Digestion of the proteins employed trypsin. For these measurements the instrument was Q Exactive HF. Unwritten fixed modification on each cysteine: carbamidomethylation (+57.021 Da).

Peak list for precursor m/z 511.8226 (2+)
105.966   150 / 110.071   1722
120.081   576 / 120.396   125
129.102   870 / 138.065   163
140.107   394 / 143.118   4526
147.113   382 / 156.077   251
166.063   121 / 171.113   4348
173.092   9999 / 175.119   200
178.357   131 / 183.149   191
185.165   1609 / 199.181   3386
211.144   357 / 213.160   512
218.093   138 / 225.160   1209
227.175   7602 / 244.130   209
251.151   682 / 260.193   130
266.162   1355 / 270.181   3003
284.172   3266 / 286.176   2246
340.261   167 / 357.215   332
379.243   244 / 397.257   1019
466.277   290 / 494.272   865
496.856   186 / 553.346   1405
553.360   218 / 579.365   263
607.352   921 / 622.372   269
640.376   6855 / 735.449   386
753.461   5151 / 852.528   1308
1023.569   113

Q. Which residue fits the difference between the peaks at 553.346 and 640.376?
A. Peak-to-peak difference 87.030; matches serine (S), residue mass 87.032.

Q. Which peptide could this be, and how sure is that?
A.
1) GLVLSGVLHK [99%]

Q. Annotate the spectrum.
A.
110.071 imm. H
129.102 y1-H2O+
143.118 a2+
147.113 y1+
171.113 b2+
185.165 int LV-CO
213.160 int LV
244.130 int SGV
251.151 int LH
266.162 y2-H2O+
270.181 b3+
284.172 y2+
357.215 int VLSG
379.243 y3-H2O+
397.257 y3+
553.346 y5+
622.372 y6-H2O+
640.376 y6+
735.449 y7-H2O+
753.461 y7+
852.528 y8+

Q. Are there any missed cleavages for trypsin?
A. No, none.